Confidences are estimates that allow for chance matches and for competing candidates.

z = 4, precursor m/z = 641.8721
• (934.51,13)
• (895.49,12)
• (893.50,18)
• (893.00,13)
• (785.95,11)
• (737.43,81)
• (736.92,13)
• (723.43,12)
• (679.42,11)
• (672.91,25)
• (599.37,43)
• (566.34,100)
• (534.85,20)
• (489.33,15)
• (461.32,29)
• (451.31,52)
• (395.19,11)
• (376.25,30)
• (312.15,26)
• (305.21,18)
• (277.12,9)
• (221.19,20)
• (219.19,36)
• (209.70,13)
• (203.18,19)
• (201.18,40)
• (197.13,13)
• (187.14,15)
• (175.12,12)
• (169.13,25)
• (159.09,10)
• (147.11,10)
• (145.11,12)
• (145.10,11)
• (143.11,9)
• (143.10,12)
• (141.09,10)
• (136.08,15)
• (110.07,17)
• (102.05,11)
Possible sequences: {"(itraq8)-AIK(itraq8)FEFEPVDTIDK(itraq8)": 0.99}
Modified residues: an iTRAQ 8-plex tag on the N-terminus, an iTRAQ 8-plex tag on K3 and an iTRAQ 8-plex tag on K14
Calculated monoisotopic mass: 2563.4666 Da
Explained intensity: 66%
Bonds covered: 13 of 13
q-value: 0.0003
Residues whose order the peaks leave open: none
Fragment ions: E immonium = 102.05, internal-PV-28 = 169.13, internal-PV = 197.13, internal-FE = 277.12, intact tag = 305.21, internal-PVD = 312.15, b1 = 376.25, y1 = 451.31, b3^2 = 461.32, b2 = 489.33, b4^2 = 534.85, y2 = 566.34, b5^2 = 599.37, b6^2 = 672.91, y3 = 679.42, b7^2 = 737.43, b8^2 = 785.95, b10^2 = 893.00, b10^2+i = 893.50, y5 = 895.49, b11-18^2 = 934.51

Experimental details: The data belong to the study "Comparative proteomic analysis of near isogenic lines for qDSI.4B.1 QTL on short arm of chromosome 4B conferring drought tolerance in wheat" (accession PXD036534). The biological source of the sample is Triticum aestivum. Experimental condition: strain: near-isogenic line pair qDSI.4B.1-8; material: flag leaf; time: 7 days after anthesis; fraction: 8. Digested with trypsin. Analysis was carried out on Q Exactive HF.